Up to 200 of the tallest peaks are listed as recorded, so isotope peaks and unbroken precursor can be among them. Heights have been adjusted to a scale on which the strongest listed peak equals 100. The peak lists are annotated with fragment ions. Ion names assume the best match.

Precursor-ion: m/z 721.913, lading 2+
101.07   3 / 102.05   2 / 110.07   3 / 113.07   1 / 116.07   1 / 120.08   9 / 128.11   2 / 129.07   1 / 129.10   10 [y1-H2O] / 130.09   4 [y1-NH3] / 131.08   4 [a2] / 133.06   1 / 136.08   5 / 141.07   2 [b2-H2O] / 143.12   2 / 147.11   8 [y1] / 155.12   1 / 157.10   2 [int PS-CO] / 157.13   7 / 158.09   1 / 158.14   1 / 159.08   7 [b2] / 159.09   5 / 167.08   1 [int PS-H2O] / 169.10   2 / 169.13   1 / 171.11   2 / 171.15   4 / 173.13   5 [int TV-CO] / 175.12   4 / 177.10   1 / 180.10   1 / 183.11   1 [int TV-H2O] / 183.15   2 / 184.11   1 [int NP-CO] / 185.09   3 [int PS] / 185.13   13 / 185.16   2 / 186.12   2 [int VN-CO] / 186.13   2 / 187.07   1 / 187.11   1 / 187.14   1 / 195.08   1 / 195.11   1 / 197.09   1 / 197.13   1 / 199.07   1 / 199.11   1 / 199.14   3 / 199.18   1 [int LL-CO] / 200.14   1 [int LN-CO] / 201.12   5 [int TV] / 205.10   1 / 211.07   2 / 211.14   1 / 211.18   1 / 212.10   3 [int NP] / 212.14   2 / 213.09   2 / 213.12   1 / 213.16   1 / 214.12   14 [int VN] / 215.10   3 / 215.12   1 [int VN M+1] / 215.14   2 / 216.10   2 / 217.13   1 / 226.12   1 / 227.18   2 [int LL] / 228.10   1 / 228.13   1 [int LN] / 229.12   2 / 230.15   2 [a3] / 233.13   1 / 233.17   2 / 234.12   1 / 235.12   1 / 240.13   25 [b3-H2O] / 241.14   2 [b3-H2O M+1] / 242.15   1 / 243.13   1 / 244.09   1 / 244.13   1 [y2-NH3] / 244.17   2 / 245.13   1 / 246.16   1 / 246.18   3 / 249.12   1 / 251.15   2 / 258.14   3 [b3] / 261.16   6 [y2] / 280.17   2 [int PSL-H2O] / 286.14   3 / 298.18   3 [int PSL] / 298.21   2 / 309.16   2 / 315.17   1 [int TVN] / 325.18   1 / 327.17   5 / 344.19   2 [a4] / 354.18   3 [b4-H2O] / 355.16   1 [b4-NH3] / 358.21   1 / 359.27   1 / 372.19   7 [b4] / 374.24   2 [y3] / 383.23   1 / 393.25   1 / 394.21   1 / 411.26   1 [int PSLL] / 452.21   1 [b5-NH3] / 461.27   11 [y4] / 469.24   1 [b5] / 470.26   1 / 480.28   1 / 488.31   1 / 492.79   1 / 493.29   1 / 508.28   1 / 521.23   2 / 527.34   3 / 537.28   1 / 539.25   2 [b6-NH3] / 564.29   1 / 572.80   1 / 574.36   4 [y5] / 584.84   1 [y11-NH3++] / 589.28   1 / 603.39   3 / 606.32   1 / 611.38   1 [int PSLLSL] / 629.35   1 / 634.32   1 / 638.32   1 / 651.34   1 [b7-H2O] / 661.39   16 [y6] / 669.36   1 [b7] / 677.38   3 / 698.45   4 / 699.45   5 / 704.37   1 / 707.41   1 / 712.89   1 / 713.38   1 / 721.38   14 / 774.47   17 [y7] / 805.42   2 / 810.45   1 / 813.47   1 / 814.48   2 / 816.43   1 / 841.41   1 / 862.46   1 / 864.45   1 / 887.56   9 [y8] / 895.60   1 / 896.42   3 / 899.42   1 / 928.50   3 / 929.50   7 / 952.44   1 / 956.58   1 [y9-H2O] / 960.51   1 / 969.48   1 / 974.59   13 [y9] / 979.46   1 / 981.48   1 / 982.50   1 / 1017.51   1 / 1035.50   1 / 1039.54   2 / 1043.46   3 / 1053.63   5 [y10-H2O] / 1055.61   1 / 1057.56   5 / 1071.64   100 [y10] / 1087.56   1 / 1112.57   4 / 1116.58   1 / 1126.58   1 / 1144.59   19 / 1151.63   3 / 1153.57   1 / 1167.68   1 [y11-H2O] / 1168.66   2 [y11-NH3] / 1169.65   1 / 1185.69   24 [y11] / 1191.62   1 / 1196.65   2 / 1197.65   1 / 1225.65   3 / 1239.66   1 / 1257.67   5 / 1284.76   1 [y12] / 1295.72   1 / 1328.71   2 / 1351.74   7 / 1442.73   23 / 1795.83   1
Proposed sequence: GTVNPSLLSLSLNK
Posterior probability: 0.99
Monoisotopic mass: 1441.8140 Da
Backbone bonds with an ion: 12 of 13
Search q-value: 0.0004
Neutral mass: 1441.811 Da
Residues the ladder does not order: G1-T2

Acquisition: Origin (species): Nicotiana benthamiana. Recorded for this sample: material: leaf nuclear fractions and isolated Cajal bodies; extract: fluorescence-activated sorted nuclei and particles, crosslink reversed; method: label-free, Orbitrap Exploris 480, top20 HCD; pooled peak list. Digestion was done with trypsin. Charge deconvolution was applied to those fragments whose charge was readable.